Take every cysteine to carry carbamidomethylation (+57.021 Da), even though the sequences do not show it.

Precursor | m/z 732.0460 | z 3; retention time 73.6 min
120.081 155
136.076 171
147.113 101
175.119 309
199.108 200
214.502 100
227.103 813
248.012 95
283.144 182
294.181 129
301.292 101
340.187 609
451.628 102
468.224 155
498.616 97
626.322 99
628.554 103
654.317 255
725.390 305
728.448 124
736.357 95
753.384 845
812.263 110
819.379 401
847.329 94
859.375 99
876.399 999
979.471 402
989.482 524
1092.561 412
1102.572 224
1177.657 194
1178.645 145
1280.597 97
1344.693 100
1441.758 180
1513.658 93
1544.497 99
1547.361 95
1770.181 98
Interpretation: RTHCVVPELIIGNGYYFR - 0.99
Modified residues: only the fixed ones; Matched intensity: 77%; Backbone bonds with an ion: 9 of 17; Protein's organism: Homo sapiens; Neutral mass: 2193.116 Da
What each peak is: immonium F 120.081, immonium Y 136.076, y1 175.119, int PE-CO 199.108, int PE 227.103, int PEL 340.187, y3-NH3 468.224, a5 626.322, b5 654.317, a6 725.390, b6-NH3 736.357, b6 753.384, y6 819.379, y7-NH3 859.375, y7 876.399, b8 979.471, y8 989.482, b9 1092.561, y9 1102.572, y11 1344.693, y12 1441.758

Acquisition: The specimen is from Homo sapiens. Experimental condition: clinical group: histologically normal; time: adult; material: heart; extract: basic reversed-phase peptide fractionation; method: basic reversed-phase fractionation, LTQ Orbitrap Elite; fraction: 02. The proteins were cleaved with trypsin. Fragmentation was done with HCD.